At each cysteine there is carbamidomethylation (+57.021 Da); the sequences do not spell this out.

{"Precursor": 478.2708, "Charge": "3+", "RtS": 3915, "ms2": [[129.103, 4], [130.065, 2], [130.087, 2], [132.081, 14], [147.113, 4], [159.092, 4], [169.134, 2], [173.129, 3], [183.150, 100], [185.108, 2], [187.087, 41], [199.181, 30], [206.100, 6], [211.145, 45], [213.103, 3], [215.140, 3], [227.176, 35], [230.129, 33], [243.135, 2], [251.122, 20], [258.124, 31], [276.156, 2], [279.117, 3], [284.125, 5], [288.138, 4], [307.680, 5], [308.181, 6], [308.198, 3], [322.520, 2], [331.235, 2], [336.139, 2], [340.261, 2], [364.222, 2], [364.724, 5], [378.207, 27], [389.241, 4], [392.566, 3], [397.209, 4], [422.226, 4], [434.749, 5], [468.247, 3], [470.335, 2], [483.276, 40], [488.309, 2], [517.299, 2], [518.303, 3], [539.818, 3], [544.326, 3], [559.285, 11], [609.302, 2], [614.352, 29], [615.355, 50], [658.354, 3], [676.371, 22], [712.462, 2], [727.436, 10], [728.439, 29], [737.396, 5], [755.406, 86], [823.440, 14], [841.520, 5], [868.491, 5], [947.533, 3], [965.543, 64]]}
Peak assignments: {"129.103": "y1-H2O", "130.087": "y1-NH3", "147.113": "y1", "230.129": "a2", "258.124": "b2", "308.198": "internal PIP", "378.207": "y7^2", "392.566": "y11^3", "422.226": "y4", "434.749": "y8^2", "483.276": "y9^2", "539.818": "y10^2", "544.326": "internal PLPVH", "559.285": "y5", "609.302": "internal PVHSTS", "658.354": "y6", "737.396": "y7-H2O", "755.406": "y7", "868.491": "y8", "947.533": "y9-H2O", "965.543": "y9"}
Suggested sequence: AWPIPLPVHSTSK, confident
Formula: C68H105N17O17
Calculated monoisotopic mass: 1431.7874 Da
Error: +2.2 ppm
Explained intensity: 39%
Backbone bonds with an ion: 9 of 12
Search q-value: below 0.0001
Measured neutral mass: 1431.791 Da
Residues whose order the peaks leave open: A1-W2, S10-S12
Looks chimeric with: MFGMVLEK (2+, m/z 477.74): y2 276.156, b2 279.117, b3 336.139, y3 389.241, y4 488.309, y6 676.371, y7 823.440

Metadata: The biological source of the sample is Cricetulus griseus. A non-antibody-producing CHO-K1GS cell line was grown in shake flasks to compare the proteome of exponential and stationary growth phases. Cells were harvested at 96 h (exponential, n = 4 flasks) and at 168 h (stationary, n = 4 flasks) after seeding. Conditions of this sample: strain: CHO-K1GS (non-antibody producing); material: cell pellet; medium: CD FortiCHO with 4 mM L-glutamine; treatment: cycloheximide before harvest; dose: 100 µg/ml for 5 min; time: 96 h (exponential phase). Protein digestion was performed with trypsin. Setup: Orbitrap Eclipse, HCD.